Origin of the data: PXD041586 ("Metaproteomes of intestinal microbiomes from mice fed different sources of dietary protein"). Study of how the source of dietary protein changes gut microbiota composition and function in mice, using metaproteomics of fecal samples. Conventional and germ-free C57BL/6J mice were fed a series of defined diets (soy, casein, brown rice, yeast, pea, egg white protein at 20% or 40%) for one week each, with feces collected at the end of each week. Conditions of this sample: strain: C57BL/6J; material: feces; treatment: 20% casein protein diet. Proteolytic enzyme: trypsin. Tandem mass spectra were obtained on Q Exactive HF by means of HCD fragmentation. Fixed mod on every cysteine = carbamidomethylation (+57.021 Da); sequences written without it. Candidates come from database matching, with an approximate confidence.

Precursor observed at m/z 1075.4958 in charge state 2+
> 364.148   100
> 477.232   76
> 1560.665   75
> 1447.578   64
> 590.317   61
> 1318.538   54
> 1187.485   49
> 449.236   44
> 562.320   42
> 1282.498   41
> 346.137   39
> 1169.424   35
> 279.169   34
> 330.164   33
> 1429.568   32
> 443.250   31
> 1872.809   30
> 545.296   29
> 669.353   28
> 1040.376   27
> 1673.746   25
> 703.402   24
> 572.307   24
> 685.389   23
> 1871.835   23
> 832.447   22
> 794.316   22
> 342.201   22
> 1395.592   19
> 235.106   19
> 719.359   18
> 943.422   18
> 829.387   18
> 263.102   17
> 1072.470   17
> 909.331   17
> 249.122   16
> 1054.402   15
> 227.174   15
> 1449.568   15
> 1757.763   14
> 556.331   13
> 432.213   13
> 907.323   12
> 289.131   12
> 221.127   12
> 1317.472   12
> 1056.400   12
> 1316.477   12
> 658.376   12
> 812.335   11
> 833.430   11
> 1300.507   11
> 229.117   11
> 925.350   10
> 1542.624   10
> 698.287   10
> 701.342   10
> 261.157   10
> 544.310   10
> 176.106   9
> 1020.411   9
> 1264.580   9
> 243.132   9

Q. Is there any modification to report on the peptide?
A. Nope.

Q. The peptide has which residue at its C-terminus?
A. L/I, leucine or isoleucine.

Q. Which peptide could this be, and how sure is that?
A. FTDLLLEMDENCKFDFI (0.99)

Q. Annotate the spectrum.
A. 221.127 is a2+; 227.174 is internal LL; 229.117 is internal DL; 235.106 is internal FD-CO; 243.132 is internal LE; 249.122 is b2+; 261.157 is y2-H2O+; 263.102 is internal FD; 279.169 is y2+; 289.131 is internal CK; 330.164 is internal TDL; 342.201 is internal DLL; 346.137 is b3-H2O+; 364.148 is b3+; 443.250 is internal TDLL; 449.236 is a4+; 477.232 is b4+; 562.320 is a5+; 572.307 is b5-H2O+; 590.317 is b5+; 669.353 is y5+; 685.389 is b6-H2O+; 703.402 is b6+; 829.387 is y6+; 832.447 is b7+; 943.422 is y7+; 1072.470 is y8+; 1318.538 is y10+; 1429.568 is y11-H2O+; 1447.578 is y11+; 1560.665 is y12+; 1673.746 is y13+

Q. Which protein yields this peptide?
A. CUB and zona pellucida-like domain-containing protein 1 (Cuzd1, P70412, Mus musculus), residues 196 to 212.

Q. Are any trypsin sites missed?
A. 1, namely after K13.

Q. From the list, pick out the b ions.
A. b2, b3, b4, b5, b6 and b7.

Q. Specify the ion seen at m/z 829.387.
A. That peak, m/z 829.387, is y6+: the last 6 residues (CKFDFI), charge 1+.